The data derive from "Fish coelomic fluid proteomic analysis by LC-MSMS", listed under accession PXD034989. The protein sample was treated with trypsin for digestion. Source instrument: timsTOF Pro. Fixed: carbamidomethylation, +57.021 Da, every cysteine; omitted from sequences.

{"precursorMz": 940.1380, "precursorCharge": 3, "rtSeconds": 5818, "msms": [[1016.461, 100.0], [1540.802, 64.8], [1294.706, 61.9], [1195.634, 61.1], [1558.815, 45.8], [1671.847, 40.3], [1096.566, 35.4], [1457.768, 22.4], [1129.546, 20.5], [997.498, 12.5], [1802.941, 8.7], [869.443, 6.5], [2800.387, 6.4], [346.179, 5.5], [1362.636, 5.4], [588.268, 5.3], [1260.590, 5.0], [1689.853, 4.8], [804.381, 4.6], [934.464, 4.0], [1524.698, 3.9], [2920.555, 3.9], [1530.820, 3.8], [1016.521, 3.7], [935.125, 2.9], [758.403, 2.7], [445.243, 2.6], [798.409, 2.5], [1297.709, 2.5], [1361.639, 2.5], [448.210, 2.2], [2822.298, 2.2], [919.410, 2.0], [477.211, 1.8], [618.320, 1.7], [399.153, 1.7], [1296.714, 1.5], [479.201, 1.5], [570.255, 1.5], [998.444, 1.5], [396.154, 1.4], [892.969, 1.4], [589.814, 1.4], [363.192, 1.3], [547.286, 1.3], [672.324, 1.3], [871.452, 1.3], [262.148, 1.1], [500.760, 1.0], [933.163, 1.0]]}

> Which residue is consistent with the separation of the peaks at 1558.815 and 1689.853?
The spacing of 131.038 matches methionine (M), whose residue mass is 131.040.

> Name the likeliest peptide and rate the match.
M(ox)PELTPLAQVVVYTMLPDGEAVADSR (0.95)

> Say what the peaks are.
y2 = 262.15; TML internal = 346.18; PDGE internal = 399.15; y4 = 448.21; y5 = 547.29; b5-H2O = 570.26; b5 = 588.27; y6 = 618.32; b7 = 798.41; y8 = 804.38; b8 = 869.44; y9 = 919.41; precursor-NH3 3+ = 934.46; b9 = 997.50; y10-H2O = 998.44; y10 = 1016.46; b10 = 1096.57; y11 = 1129.55; b11 = 1195.63; y12 = 1260.59; b12 = 1294.71; y13 = 1361.64; b13 = 1457.77; y14 = 1524.70; a14 = 1530.82; b14-H2O = 1540.80; b14 = 1558.82; b15-H2O = 1671.85; b15 = 1689.85; b16 = 1802.94